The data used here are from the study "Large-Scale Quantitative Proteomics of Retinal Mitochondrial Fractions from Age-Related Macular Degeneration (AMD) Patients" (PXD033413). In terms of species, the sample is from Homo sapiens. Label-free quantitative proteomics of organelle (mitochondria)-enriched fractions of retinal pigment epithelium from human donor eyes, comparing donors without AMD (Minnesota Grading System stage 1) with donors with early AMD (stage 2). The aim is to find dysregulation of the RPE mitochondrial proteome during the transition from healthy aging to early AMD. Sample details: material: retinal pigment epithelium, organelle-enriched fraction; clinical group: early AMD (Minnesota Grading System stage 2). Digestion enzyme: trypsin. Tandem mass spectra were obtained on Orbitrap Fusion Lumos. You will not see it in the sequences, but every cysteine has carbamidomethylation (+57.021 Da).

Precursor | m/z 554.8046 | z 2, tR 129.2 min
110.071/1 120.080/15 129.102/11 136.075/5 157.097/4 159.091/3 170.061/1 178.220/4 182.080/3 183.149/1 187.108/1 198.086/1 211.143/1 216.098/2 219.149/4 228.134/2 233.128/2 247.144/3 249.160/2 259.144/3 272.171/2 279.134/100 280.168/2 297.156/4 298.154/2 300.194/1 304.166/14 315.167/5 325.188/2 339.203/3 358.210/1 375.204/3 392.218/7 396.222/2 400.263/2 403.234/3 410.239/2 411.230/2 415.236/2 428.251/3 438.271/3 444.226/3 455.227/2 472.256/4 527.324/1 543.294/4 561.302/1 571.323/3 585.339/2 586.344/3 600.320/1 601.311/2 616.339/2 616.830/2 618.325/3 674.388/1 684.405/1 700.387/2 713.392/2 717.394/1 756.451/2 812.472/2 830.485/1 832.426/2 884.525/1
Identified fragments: 182.08 = y1 | 279.13 = y2 | 392.22 = y3 | 157.10 = b2 | 304.17 = b3 | 403.23 = b4 | 618.33 = b6 | 717.39 = b7 | 830.49 = b8 | 600.32 = b6-H2O | 812.47 = b8-H2O | 129.10 = a2 | 183.15 = int LP-CO | 187.11 = int SV | 198.09 = int QS-H2O | 211.14 = int LP | 216.10 = int QS | 219.15 = int VF-CO | 228.13 = int VQ | 247.14 = int VF | 297.16 = int VQS-H2O | 300.19 = int SVL | 315.17 = int VQS | 375.20 = int FVQ | 428.25 = int QSVL | 120.08 = F immonium | 136.08 = Y immonium
Sequence: GVFVQSVLPY (prob. 0.99)
Modifications: none; Molecular formula: C54H81N11O14; Intensity explained: 72%; Bond coverage: 7 of 9; Observed mass: 1107.595 Da; Specificity: one end was not made by the enzyme